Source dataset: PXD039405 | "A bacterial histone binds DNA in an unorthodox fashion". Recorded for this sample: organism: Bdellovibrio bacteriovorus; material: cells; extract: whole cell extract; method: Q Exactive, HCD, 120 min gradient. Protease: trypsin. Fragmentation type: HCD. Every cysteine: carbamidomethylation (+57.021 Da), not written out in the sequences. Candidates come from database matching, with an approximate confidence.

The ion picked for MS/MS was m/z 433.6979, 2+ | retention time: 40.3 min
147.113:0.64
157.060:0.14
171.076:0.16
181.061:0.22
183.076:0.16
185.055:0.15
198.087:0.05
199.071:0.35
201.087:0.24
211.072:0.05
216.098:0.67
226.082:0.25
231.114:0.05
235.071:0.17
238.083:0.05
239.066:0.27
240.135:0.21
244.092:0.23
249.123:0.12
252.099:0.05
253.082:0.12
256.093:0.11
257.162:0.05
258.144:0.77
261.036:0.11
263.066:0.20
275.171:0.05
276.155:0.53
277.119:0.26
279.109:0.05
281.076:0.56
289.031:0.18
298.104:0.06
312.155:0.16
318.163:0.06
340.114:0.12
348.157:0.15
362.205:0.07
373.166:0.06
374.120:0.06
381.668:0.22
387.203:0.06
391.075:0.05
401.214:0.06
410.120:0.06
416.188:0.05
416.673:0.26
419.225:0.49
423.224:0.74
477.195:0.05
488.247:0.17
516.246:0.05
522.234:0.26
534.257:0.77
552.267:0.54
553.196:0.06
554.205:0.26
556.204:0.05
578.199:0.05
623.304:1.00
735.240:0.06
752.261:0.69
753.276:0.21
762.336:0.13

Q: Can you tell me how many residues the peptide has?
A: Number of residues: 7.

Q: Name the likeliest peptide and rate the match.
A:
1. NEAEFEK	99%

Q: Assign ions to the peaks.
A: 147.113 -> y1; 276.155 -> y2; 423.224 -> y3; 552.267 -> y4; 623.304 -> y5; 312.155 -> y5^2; 244.092 -> b2; 258.144 -> y2-H2O; 534.257 -> y4-H2O; 226.082 -> b2-H2O; 298.104 -> b3-NH3; 216.098 -> a2; 183.076 -> internal EA-H2O; 201.087 -> internal EA; 249.123 -> internal EF-CO; 277.119 -> internal EF; 348.157 -> internal AEF; 477.195 -> internal EAEF

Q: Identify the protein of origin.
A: DUF4375 domain-containing protein (B9G79_10655, A0A1Z3N945, Bdellovibrio bacteriovorus), residues 91 to 97; number of other genes with the same peptide: 2.

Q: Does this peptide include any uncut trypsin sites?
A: Missed sites: 0.

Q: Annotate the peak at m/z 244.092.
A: That's b2 at m/z 244.092, in other words the first 2 residues (NE), charge 1+.

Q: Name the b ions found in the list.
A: b2.